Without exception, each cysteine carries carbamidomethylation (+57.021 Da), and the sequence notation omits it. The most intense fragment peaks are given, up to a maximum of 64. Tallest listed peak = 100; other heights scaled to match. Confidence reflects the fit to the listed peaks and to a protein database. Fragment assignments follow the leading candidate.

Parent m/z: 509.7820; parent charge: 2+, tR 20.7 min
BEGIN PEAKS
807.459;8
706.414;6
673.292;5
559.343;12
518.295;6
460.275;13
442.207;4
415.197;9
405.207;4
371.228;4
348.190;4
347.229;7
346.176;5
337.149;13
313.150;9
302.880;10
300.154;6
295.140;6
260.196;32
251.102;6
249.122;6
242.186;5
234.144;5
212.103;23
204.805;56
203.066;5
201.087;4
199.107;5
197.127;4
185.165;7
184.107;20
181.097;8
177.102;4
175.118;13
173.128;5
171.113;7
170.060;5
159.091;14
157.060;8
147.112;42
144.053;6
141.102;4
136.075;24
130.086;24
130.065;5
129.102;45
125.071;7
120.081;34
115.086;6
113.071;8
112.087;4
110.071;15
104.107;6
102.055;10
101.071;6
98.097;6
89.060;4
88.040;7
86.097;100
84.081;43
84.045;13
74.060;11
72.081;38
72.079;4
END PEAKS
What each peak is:
147.112,y(1)
260.196,y(2)
460.275,y(4)
559.343,y(5)
706.414,y(6)
807.459,y(7)
212.103,b(2)
313.150,b(3)
129.102,y(1)-H2O
130.086,y(1)-NH3
242.186,y(2)-H2O
371.228,y(3)-H2O
295.140,b(3)-H2O
442.207,b(4)-H2O
184.107,a(2)
171.113,int VA
201.087,int AE
249.122,int TF
300.154,int VAE
348.190,int TFV
72.081,Imm-V
74.060,Imm-T
84.045,Imm-E-H2O
84.081,Imm-K-NH3
86.097,Imm-L/I
102.055,Imm-E
120.081,Imm-F
Best candidate: [Delta:H(2)C(2)]-ANTFVAELK (good)
Modifications: an acetaldehyde adduct on the N-terminus
Monoisotopic mass: 1017.5495 Da
Explained intensity: 63%
Bond coverage: 6 of 8
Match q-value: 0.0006
Protein: Malate dehydrogenase, mitochondrial (Mdh2, P08249)
Position in protein: 177-185
Protein's organism: Mus musculus

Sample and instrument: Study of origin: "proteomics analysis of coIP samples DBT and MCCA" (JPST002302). The origin of the sample is Mus musculus. Recorded for this sample: treatment: anti-MCCA antibody pull-down. Protein digestion was performed with trypsin. The instrument was Q Exactive, and the fragmentation method was HCD.